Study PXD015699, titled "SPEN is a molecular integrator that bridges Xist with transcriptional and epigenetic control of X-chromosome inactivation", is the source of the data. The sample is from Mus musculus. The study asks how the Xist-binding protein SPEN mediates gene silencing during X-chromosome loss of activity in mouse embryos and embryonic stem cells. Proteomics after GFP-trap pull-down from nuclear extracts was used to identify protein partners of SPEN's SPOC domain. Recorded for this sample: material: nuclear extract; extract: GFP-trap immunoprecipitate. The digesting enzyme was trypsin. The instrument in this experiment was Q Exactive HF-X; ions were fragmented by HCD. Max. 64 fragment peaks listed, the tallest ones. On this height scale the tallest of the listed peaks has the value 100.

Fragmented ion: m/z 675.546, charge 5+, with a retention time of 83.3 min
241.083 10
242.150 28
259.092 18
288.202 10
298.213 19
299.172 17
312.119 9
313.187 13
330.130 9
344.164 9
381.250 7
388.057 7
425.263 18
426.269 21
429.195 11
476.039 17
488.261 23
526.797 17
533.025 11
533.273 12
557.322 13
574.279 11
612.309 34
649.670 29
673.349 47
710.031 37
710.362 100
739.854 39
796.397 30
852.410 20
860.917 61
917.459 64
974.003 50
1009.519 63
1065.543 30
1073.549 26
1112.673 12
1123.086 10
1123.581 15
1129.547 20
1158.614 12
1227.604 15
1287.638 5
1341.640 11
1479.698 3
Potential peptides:
  ALIQMGSVEEAVQALIELHNHDLGENHHLR: 99%
Mods: none; Formula: C145H233N45O46S; Intensity explained: 73%; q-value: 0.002; Species: Mus musculus; Measured neutral mass: 3372.694 Da
Interpreted peaks:
241.08: EE-H2O internal
242.15: IQ internal
259.09: EE internal
288.20: y2
298.21: b3
299.17: AVQ internal
312.12: EEA-H2O internal
313.19: QAL internal
330.13: EEA internal
425.26: y3
426.27: b4
429.20: VEEA internal
488.26: y8++
574.28: y14+++
649.67: y16+++
673.35: y17+++
739.85: y12++
796.40: y13++
852.41: y14-NH3++
860.92: y14++
917.46: y15++
974.00: y16++
1009.52: y17++
1065.54: b20-NH3++
1073.55: y18++
1123.09: y19++
1123.58: y19++ isotope
1129.55: b11
1158.61: y20++
1227.60: y10
1287.64: y22++
1341.64: y11